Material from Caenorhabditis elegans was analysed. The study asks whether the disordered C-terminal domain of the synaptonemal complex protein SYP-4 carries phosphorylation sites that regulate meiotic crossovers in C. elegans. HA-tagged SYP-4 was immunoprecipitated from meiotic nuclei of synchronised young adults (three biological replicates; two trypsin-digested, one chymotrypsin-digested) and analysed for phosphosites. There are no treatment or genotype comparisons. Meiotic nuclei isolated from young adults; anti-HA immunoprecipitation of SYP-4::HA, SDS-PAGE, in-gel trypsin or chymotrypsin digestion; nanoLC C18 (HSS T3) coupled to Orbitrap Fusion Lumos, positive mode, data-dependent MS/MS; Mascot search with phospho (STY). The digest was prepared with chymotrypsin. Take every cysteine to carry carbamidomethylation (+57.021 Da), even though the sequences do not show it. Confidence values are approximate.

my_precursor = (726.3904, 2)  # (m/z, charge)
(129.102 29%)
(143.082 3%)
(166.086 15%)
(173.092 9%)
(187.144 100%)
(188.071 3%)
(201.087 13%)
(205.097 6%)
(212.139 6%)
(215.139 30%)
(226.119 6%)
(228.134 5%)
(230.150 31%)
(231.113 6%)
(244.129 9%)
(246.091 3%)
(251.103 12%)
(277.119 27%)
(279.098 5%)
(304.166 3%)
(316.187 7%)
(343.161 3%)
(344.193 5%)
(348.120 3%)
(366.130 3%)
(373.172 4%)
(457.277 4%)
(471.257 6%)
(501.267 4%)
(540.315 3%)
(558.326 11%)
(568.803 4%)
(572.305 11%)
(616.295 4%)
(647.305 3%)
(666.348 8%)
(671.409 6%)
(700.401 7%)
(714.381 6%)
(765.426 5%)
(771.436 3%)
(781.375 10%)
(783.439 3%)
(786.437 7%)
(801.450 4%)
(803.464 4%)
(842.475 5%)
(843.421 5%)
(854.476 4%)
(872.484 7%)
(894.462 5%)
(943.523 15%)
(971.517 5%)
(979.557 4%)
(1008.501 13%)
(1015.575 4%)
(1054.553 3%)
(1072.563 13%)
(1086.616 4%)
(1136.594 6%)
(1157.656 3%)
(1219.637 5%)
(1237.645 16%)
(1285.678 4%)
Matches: {"TITKNIDKTAAEF": "very strong, 99%"}
PTMs: none
Chemical formula: C64H106N16O22
Calculated monoisotopic mass: 1450.7668 Da
Bond coverage: 10 of 12
Taxon: Caenorhabditis elegans
Observed mass: 1450.766 Da
Specificity: one end was not made by the enzyme
Stretches of unproven order: T1-I2, K8-T9
Ion assignments: 143.082 [int(AA)] | 166.086 [y1] | 173.092 [int(TA)] | 187.144 [a2] | 201.087 [int(AE)] | 212.139 [int(TK-H2O)] | 215.139 [b2] | 228.134 [int(NI)] | 230.150 [int(TK)] | 244.129 [int(DK)] | 277.119 [y2-H2O] | 316.187 [b3] | 343.161 [int(NID)] | 344.193 [int(TKN)] | 373.172 [int(TAAE)] | 457.277 [int(ITKN)] | 471.257 [int(KNID)] | 540.315 [b5-H2O] | 558.326 [b5] | 568.803 [y10(2+)] | 666.348 [y6] | 671.409 [b6] | 781.375 [y7] | 786.437 [b7] | 894.462 [y8] | 1008.501 [y9] | 1015.575 [b9] | 1086.616 [b10] | 1136.594 [y10] | 1157.656 [b11] | 1219.637 [y11-H2O] | 1237.645 [y11]